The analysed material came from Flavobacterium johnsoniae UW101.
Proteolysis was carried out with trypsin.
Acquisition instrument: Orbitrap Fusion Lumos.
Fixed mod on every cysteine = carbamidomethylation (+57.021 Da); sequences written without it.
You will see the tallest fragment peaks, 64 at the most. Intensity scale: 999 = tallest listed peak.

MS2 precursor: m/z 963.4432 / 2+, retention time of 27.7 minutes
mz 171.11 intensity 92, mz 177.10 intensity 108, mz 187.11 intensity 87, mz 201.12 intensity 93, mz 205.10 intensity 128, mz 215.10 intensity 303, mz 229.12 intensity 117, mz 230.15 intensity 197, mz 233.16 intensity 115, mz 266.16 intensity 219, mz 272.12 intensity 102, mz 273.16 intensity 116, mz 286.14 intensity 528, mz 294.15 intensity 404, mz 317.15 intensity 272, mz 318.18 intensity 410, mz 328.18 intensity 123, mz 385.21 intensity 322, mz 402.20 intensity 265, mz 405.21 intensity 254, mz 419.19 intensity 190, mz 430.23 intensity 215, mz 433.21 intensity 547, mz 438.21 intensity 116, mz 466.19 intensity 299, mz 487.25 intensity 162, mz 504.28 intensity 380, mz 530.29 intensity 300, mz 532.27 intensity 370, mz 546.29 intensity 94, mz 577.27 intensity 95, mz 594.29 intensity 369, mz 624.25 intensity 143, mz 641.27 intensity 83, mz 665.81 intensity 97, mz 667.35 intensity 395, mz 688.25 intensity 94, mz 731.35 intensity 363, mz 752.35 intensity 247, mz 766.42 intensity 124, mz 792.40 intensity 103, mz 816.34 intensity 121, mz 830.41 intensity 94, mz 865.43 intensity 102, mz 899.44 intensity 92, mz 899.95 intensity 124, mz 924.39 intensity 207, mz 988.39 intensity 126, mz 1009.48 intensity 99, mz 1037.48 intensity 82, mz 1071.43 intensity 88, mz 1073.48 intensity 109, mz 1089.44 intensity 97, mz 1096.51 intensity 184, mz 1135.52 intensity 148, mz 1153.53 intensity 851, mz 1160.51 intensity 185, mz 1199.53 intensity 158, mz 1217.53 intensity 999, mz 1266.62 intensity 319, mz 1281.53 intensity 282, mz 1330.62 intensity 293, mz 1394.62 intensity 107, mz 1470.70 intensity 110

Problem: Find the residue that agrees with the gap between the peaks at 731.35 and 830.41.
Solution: The difference is 99.06, which corresponds to valine (V), residue mass 99.07.

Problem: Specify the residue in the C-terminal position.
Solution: Lysine, K.

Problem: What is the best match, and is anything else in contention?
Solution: VDLGFIGSCM(ox)VHKGDM(ox)K
Reliability: confident, 99%

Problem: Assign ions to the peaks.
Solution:
  187.11 a2+
  215.10 b2+
  230.15 y2-CH4SO+
  286.14 internal DLG
  294.15 y2+
  318.18 internal LGF
  328.18 b3+
  385.21 b4+
  402.20 y4-CH4SO+
  405.21 internal FIGS
  433.21 internal DLGF
  438.21 internal HKGD
  466.19 y4+
  504.28 a5+
  530.29 y5-CH4SO+
  532.27 b5+
  594.29 y5+
  641.27 y11++
  667.35 y6-CH4SO+
  731.35 y6+
  766.42 y7-CH4SO+
  830.41 y7+
  1073.48 y9-CH4SO+
  1160.51 y10-CH4SO+
  1217.53 y11-CH4SO+
  1281.53 y11+
  1330.62 y12-CH4SO+
  1394.62 y12+

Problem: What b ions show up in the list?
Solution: b2, b3, b4 and b5.

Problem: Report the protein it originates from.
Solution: Aconitase (Fjoh_1951, A5FII7), residues 748 to 764.

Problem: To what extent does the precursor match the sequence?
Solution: Theory gives m/z 963.4495; the error is then -6.6 ppm.